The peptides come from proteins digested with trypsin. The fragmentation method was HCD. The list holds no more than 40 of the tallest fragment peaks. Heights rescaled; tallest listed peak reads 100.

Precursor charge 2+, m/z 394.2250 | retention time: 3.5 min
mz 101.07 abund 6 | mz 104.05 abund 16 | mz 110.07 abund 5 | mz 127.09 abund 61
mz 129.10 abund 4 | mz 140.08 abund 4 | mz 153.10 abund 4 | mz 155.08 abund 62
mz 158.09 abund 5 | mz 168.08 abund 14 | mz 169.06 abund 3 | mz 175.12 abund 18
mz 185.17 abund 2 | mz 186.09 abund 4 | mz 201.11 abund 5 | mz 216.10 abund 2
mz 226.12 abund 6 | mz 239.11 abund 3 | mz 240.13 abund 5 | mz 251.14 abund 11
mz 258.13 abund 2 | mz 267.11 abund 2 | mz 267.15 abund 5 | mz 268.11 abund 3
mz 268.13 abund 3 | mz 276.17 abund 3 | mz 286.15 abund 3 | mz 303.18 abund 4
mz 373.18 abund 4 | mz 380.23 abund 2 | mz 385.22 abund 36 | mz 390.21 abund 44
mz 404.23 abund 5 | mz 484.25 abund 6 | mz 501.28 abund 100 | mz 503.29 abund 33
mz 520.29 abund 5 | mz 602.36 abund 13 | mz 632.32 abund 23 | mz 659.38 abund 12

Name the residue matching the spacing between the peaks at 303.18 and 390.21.
For a gap of 87.03, the match is serine (S), with residue mass 87.03.

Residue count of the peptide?
Number of residues: 7.

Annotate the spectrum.
101.07	a1
158.09	a2
168.08	b2-H2O
169.06	b2-NH3
175.12	y1
186.09	b2
267.15	b3-H2O
268.13	b3-NH3
286.15	y2-NH3
303.18	y2
373.18	y3-NH3
380.23	b4-H2O
385.22	parent-H2O(2+)
390.21	y3
503.29	y4
602.36	y5
659.38	y6

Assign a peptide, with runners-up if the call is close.
QGVISQR (confidence 0.99)

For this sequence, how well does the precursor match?
+0.8 ppm, based on a calculated m/z of 394.2247.

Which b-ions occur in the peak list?
b2.

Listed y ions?
y1, y2, y3, y4, y5 and y6.